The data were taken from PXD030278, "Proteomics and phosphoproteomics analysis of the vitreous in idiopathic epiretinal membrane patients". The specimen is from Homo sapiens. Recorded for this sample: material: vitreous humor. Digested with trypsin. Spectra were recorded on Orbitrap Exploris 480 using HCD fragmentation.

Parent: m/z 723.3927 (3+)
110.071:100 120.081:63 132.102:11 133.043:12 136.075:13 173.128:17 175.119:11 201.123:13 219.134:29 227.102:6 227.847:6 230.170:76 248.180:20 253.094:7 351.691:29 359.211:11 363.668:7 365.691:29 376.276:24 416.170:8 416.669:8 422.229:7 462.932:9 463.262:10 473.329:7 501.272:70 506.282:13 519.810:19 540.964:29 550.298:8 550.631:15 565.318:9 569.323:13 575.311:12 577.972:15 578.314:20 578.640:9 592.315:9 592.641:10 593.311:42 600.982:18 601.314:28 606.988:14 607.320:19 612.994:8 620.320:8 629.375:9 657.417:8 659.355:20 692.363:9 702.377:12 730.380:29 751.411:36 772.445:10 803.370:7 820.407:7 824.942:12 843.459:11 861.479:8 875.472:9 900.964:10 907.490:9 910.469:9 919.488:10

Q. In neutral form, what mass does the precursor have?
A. Applying (m/z − 1.00728) × 3 yields 2167.156 Da.

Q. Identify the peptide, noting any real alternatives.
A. (tmt)-EFSHLGK(tmt)EDFTSLSL
Reliability: near certain
Close rivals: none

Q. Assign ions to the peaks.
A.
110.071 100 imm(H)
120.081 63 imm(F)
132.102 11 y1
133.043 12 ?
136.075 13 ?
173.128 17 ?
175.119 11 ?
201.123 13 y2-H2O
219.134 29 y2
227.102 6 ?
227.847 6 ?
230.170 76 intact tag
248.180 20 ?
253.094 7 ?
351.691 29 ?
359.211 11 b1
363.668 7 ?
365.691 29 b4++
376.276 24 ?
416.170 8 ?
416.669 8 ?
422.229 7 b5++
462.932 9 ?
463.262 10 ?
473.329 7 ?
501.272 70 ?
506.282 13 b2
519.810 19 ?
540.964 29 ?
550.298 8 ?
550.631 15 ?
565.318 9 a3
569.323 13 ?
575.311 12 b3-H2O
577.972 15 ?
578.314 20 ?
578.640 9 ?
592.315 9 ?
592.641 10 ?
593.311 42 b3
600.982 18 ?
601.314 28 ?
606.988 14 ?
607.320 19 ?
612.994 8 ?
620.320 8 ?
629.375 9 b7++
657.417 8 int LGK(tmt)E
659.355 20 int GK(tmt)ED
692.363 9 ?
702.377 12 a4
730.380 29 b4
751.411 36 b9++
772.445 10 ?
803.370 7 ?
820.407 7 ?
824.942 12 b10++
843.459 11 b5
861.479 8 ?
875.472 9 b11++
900.964 10 ?
907.490 9 ?
910.469 9 b12-NH3++
919.488 10 ?

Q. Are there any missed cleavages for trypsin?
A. 1 left uncut: after K7.